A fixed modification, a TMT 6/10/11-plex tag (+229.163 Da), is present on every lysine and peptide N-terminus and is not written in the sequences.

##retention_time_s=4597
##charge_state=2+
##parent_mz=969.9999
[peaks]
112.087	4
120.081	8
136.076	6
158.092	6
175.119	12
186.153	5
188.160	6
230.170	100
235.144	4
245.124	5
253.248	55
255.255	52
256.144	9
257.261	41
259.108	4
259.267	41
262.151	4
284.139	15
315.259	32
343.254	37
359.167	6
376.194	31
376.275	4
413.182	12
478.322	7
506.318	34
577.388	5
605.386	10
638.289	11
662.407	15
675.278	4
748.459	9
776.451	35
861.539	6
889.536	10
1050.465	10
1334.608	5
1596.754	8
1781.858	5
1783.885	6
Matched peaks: 112.087 R-NH3 immonium, 120.081 F immonium, 136.076 Y immonium, 158.092 y1-NH3, 175.119 y1, 230.170 tag ion, 245.124 y2-NH3, 256.144 int PW-CO, 262.151 y2, 284.139 int PW, 315.259 a1, 343.254 b1, 359.167 y3-NH3, 376.194 y3, 413.182 int PWE, 478.322 a2, 506.318 b2, 577.388 a3, 605.386 b3, 638.289 y5, 662.407 b4, 675.278 int PWEFD, 748.459 a5, 776.451 b5, 861.539 a6, 889.536 b6, 1050.465 y8, 1334.608 y11, 1596.754 y13
ID: IYVGNLPWEFDNSR (almost certain, 99%)
Modified residues: only the fixed ones | Formula: C87[13C]4H132N21[15N]O25 | Calculated monoisotopic mass: 1937.9839 Da | Matched intensity: 67% | Backbone bonds with an ion: 10 of 13

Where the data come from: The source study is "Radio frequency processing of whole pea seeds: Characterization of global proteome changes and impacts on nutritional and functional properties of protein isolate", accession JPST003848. The sample derives from Lathyrus oleraceus subsp. oleraceus. Experimental condition: material: seed protein isolate. Cleavage enzyme: trypsin. The instrument in this experiment was Q Exactive.